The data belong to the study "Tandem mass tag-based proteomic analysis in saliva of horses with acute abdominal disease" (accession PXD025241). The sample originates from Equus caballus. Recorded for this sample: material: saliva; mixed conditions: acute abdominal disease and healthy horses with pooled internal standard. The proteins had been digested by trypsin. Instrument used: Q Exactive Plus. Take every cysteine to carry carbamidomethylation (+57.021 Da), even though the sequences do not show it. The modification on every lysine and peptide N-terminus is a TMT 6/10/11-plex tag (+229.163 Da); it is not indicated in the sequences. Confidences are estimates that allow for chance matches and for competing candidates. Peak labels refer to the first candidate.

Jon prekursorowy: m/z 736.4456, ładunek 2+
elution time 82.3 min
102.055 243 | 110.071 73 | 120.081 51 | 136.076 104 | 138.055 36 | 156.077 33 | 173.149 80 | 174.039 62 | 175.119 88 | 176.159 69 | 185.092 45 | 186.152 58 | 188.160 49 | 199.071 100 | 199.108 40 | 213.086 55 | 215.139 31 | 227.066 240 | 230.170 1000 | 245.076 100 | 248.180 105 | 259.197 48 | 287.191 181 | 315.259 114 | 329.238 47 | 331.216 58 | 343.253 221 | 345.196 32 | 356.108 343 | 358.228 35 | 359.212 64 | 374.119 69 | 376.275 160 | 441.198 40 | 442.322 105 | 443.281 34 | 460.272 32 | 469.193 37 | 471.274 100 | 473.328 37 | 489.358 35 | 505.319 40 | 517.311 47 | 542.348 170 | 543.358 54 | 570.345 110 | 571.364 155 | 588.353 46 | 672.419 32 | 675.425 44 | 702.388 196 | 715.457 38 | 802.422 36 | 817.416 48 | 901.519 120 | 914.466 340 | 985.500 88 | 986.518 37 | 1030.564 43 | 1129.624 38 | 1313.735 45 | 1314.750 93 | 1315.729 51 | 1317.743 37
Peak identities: 102.055 [imm. E], 230.170 [whole tag], 315.259 [a1], 343.253 [b1], 376.275 [y1], 442.322 [b2], 505.319 [y2], 571.364 [b3], 675.425 [y4], 901.519 [y6], 1030.564 [y7], 1129.624 [y8]
Top hit: LVEPEGLEK
Confidence: high, 99%
Next best: -
Calculated mass: 1470.8699 Da | Precursor error: +4.6 ppm | Intensity explained: 36% | Bond coverage: 6 of 8 | Observed mass: 1470.877 Da | Termini: one end was not made by the enzyme | Stretches of unproven order: P4-E5, G6-L7